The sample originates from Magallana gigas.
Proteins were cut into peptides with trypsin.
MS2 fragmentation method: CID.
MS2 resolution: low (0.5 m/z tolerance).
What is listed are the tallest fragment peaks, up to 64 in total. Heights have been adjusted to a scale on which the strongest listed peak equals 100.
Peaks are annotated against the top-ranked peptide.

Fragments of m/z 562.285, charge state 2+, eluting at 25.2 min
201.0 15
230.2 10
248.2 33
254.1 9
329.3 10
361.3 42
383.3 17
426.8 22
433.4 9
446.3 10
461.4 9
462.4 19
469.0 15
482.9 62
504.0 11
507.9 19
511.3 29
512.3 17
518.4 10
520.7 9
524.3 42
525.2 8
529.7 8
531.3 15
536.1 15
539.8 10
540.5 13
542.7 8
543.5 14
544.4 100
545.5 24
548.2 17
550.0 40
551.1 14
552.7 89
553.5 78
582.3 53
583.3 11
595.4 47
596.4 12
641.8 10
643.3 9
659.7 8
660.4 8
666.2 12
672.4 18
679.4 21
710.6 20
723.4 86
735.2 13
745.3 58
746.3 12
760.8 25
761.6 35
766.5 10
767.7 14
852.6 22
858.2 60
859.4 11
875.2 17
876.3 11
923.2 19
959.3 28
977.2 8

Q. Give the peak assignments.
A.
248.2 y2 +TK
361.3 y3 +I
524.3 y4 +Y
595.4 y5 +A
723.4 y6 +Q
852.6 y7 +E
426.8 y7++
462.4 y8++ +A
201.0 b2 +EA
230.2 y2-H2O
254.1 b3-H2O
383.3 b4-H2O
511.3 b5-H2O
582.3 b6-H2O
525.2 y4 13C
583.3 b6-H2O 13C
596.4 y5 13C

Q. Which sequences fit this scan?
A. EAAEQAYITK
Certainty: 99%